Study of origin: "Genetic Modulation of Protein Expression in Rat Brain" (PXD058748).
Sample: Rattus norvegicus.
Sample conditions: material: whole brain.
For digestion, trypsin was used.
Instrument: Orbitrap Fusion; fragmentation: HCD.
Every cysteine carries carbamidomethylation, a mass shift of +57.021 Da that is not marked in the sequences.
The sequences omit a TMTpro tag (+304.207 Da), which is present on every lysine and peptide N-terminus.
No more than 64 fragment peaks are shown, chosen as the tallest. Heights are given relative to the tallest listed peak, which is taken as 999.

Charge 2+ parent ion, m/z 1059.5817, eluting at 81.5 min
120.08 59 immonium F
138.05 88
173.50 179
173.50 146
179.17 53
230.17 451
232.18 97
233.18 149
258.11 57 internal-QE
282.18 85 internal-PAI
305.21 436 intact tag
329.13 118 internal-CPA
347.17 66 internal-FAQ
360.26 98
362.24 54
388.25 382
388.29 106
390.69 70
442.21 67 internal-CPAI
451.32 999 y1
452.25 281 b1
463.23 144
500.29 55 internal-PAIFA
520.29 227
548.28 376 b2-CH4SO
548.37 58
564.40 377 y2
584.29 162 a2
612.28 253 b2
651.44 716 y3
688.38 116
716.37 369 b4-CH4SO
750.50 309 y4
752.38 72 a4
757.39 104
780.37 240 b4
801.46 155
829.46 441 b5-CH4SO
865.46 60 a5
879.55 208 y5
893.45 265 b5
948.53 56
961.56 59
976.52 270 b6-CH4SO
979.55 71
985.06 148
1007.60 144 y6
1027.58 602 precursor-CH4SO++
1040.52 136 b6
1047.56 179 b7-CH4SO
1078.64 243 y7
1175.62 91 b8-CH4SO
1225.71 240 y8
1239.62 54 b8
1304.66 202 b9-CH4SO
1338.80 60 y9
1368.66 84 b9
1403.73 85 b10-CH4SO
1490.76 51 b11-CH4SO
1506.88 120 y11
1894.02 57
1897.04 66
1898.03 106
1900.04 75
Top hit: M[+15.9949]CPAIFAQEVSLK (confidence 0.99)
Chemical formula: C82[13C]14H158N18[15N]4O26S2 | Calculated mass: 2117.1510 Da | Mass error: -1.0 ppm | Intensity explained: 72% | Bonds covered: 11 of 12 | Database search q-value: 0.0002 | Source protein: Phosphatidylinositol-specific phospholipase C, X domain containing 3 (Plcxd3, D4A1H2)